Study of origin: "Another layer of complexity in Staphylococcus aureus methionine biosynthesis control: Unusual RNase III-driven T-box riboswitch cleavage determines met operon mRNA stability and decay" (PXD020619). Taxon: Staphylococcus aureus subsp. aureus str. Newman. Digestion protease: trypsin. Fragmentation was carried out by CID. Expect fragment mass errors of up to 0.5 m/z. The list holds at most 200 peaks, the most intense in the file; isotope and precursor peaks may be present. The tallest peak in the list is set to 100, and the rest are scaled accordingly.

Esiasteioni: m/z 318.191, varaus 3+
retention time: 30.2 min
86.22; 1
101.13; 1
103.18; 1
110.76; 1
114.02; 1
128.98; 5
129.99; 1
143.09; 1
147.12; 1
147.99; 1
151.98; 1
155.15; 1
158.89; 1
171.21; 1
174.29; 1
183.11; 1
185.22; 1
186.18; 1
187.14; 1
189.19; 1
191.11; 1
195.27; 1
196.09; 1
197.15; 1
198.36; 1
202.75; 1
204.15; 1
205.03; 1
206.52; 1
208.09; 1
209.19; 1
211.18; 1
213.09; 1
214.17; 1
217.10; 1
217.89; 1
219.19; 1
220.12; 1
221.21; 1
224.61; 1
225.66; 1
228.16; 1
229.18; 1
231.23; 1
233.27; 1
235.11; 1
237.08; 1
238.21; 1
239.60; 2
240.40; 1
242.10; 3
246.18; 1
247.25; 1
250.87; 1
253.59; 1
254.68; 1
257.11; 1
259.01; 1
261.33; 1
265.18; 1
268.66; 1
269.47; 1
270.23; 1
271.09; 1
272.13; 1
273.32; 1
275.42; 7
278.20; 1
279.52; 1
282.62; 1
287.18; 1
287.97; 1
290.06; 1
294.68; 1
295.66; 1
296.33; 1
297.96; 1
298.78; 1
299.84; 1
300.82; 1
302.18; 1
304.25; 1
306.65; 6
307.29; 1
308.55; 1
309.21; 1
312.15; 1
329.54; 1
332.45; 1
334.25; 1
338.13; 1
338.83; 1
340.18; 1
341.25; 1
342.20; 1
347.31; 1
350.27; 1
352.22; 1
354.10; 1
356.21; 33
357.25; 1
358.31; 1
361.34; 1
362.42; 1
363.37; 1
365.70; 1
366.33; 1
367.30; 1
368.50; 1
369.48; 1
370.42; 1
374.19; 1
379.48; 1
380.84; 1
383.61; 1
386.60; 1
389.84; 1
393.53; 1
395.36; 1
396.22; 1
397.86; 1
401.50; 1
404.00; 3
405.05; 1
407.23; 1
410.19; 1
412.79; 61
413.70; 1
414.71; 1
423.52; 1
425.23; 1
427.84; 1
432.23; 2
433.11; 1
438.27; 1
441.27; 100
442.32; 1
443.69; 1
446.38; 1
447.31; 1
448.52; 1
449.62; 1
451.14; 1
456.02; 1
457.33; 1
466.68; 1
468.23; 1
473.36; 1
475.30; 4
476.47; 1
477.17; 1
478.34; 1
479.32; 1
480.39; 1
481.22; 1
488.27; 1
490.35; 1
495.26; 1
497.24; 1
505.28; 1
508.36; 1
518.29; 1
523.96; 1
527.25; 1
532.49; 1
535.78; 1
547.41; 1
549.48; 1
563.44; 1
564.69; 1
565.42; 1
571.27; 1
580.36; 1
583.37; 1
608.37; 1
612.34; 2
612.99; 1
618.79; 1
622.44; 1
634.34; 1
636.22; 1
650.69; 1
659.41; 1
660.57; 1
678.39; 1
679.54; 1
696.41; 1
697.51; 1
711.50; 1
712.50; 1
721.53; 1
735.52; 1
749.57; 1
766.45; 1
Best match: AGIVHASIGK (prob. 99%)
Modifications: none | Molecular formula: C42H73N13O12 | Monoisotopic mass: 951.5502 Da | Explained intensity: 84% | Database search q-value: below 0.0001 | Protein match: Large ribosomal subunit protein uL1 (rplA, A6QEJ0) | Protein positions: 168-177 | Species: Staphylococcus aureus | Observed mass: 951.551 Da
Labelled peaks: 475.30 y_5, 306.65 y_6++ +H, 356.21 y_7++ +V, 412.79 y_8++ +I, 441.27 y_9++ +G, 128.98 b_2 +AG, 242.10 b_3 +I, 239.60 b_5++ +VH, 432.23 y_9-H2O++, 476.47 y_5 isotope